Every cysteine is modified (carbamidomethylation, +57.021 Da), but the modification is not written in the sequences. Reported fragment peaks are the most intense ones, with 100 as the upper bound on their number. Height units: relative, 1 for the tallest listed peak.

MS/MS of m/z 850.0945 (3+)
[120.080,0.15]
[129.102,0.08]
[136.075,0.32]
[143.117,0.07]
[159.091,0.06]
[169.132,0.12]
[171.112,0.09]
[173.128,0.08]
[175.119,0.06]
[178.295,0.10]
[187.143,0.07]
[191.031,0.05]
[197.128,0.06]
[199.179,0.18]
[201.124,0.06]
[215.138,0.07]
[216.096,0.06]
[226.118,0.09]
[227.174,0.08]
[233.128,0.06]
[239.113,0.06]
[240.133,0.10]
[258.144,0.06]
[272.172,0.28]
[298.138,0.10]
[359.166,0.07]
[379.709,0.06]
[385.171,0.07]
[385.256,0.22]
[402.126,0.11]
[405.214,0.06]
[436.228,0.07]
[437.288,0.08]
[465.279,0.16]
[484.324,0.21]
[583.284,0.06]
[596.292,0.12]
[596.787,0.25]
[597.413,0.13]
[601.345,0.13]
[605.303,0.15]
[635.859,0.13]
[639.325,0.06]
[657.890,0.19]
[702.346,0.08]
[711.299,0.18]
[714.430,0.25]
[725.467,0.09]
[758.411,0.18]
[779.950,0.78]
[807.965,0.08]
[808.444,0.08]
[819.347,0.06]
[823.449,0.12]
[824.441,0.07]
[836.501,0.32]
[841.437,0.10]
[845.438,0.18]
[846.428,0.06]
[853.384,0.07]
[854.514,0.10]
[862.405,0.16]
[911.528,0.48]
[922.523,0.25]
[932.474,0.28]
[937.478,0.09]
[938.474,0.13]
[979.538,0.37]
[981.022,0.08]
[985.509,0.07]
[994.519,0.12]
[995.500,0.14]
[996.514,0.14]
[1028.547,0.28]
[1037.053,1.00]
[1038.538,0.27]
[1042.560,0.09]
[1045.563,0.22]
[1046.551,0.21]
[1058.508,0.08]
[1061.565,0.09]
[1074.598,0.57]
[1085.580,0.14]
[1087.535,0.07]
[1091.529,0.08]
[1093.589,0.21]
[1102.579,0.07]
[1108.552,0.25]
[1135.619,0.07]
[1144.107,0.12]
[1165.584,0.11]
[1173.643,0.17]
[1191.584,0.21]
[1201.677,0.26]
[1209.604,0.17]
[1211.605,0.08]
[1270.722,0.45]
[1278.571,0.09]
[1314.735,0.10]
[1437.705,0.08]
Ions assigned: y9 1074.598 | y8 911.528 | y11 1270.722 | y7-18 836.501 | imm(Y) 136.075 | y2 272.172 | y3 385.256 | y4 484.324 | y10 1173.643 | imm(F) 120.080 | y11^2+ 635.859 | y5 597.413 | b3-18 240.133 | internal-PAE 298.138 | y7 854.514 | b12 1278.571 | y6 725.467 | b2 171.112 | b7 702.346 | a2 143.117 | internal-PAES 385.171 | b4 405.214 | b3 258.144 | y1 175.119
Peptide: VASFPAESPNDYPVYGEQIVLPR [very high]
Modifications: none; Calculated monoisotopic mass: 2547.2646 Da; Precursor mass error: -1.1 ppm; Explained intensity: 28%; Cleavages seen: 15 of 22; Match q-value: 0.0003; Order taken from the database: V1-A2, P5-E7, S8-Y12

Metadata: The digesting enzyme was trypsin. Mass spectrometer LTQ Orbitrap Elite, fragmentation HCD.